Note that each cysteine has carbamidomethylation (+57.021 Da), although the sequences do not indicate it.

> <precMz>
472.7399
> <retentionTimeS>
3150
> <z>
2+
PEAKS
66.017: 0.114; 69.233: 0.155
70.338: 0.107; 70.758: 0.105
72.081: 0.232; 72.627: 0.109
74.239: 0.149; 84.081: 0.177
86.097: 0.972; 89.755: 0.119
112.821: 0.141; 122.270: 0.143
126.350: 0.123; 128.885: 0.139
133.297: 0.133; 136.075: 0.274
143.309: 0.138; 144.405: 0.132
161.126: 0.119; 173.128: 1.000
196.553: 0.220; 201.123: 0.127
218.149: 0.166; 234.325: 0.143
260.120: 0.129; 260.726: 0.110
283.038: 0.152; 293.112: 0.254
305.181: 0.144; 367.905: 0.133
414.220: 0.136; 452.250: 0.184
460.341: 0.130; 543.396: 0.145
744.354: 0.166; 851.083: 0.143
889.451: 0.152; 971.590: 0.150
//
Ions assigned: 218.149 = y2 +AK, 305.181 = y3 +S, 452.250 = y4 +F, 744.354 = y6 +YE, 201.123 = b2 +SI, 173.128 = a2, 293.112 = int YE, 84.081 = K-NH3 immonium, 86.097 = L/I immonium, 136.075 = Y immonium
Sequences that fit:
#1 SIYEFSAK [near certain]
Mass error: +0.2 ppm
Bonds covered: 4 of 7
Organism: Sparus aurata
Precursor neutral mass: 943.465 Da
Order not shown by the fragments: S1-I2, Y3-E4, A7-K8

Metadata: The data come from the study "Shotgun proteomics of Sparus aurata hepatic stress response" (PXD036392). Organism: Sparus aurata. Recorded for this sample: material: liver; trial: net handling; time: 45 days. The protein sample was treated with trypsin for digestion. For these measurements the instrument was Q Exactive.